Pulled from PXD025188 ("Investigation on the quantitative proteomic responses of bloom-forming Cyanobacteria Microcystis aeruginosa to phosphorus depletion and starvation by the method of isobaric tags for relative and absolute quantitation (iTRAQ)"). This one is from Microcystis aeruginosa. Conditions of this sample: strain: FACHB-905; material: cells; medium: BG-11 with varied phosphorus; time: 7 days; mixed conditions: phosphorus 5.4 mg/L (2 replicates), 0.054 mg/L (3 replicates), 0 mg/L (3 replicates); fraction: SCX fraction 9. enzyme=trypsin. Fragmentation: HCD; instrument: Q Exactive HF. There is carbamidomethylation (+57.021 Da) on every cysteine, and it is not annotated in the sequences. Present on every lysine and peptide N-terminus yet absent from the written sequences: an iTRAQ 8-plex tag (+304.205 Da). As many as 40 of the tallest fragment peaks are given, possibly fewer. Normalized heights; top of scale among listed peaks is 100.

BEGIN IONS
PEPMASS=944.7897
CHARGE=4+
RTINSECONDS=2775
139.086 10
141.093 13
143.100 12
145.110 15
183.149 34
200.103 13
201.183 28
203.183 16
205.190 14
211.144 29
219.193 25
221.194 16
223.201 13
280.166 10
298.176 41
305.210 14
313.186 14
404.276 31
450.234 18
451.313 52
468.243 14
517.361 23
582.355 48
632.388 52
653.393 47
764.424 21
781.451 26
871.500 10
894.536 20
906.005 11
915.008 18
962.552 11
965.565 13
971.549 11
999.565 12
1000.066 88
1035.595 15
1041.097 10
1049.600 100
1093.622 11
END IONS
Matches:
* VLN[Deamidated]GLKETYNSLGVPISSTVQAIQAMK with an M+1 precursor - 90%
Modified residues: deamidation on N3 | Molecular formula: C147[13C]21H284N41[15N]3O50S | Matched intensity: 77% | Source protein: Allophycocyanin beta subunit (apcB, B0JRU8) | Neutral mass: 3775.130 Da (M+1 peak)
Assignments: {"183.149": "int PI-CO", "200.103": "int QA", "211.144": "int PI", "280.166": "int PIS-H2O", "298.176": "int PIS", "305.210": "tag ion", "313.186": "int QAI", "404.276": "b1", "451.313": "y1", "517.361": "b2", "582.355": "y2", "632.388": "b3", "653.393": "y3", "764.424": "y4-NH3", "781.451": "y4", "871.500": "b10 2+", "894.536": "y5", "906.005": "b11-H2O 2+", "915.008": "b11 2+", "962.552": "b12-H2O 2+", "965.565": "y6", "971.549": "b12 2+", "1000.066": "b13 2+", "1041.097": "b14-NH3 2+", "1049.600": "b14 2+", "1093.622": "y7"}